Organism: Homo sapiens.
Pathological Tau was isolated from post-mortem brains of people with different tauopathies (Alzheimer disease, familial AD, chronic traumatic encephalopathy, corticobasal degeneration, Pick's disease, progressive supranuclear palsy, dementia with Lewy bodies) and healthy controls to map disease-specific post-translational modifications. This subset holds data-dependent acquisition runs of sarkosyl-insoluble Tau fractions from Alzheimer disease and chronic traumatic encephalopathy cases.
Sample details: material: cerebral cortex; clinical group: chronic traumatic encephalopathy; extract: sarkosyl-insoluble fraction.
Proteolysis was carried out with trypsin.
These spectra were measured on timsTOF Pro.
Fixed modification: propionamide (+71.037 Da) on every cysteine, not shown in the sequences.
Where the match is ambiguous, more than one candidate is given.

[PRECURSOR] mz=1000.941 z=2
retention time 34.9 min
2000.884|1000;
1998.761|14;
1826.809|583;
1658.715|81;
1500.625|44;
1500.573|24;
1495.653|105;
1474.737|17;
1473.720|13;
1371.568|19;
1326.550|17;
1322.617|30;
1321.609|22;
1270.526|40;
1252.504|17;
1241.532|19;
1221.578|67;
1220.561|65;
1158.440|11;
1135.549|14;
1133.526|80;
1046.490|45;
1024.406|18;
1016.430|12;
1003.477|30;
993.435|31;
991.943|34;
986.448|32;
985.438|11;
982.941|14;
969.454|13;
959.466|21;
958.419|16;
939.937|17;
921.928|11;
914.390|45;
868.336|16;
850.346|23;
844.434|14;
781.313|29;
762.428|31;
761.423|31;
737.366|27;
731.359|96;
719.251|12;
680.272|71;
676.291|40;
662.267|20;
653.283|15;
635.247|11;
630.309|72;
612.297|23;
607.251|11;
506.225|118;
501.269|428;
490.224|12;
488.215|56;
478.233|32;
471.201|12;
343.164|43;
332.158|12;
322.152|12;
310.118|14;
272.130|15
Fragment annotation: int(PAY) = 332.158, b4 = 343.164, b5-H2O = 488.215, y4 = 501.269, b5 = 506.225, int(PAYCT) = 607.251, y5-H2O = 612.297, y5 = 630.309, b6-H2O = 662.267, b6 = 680.272, y6 = 731.359, b7 = 781.313, y7 = 844.434, b8-H2O = 850.346, b8 = 868.336, y8 = 959.466, prec-H2O^2 = 991.943, b10-H2O = 1024.406, y9 = 1046.490, y10 = 1133.526, y11 = 1220.561, b12-H2O = 1252.504, b12 = 1270.526, y12 = 1321.609, y12 M+1 = 1322.617, b13 = 1371.568, y13 = 1495.653, b14 = 1500.625, y14 = 1658.715, y16 = 1826.809, prec = 2000.884
Proposed peptide: SSPAYCTSSSDITEPEQK
Conf.: very strong, 99%
Chemical formula: C82H129N21O35S
Calculated mass: 1999.8681 Da
Matched intensity: 82%
Species: Homo sapiens
Observed mass: 1999.867 Da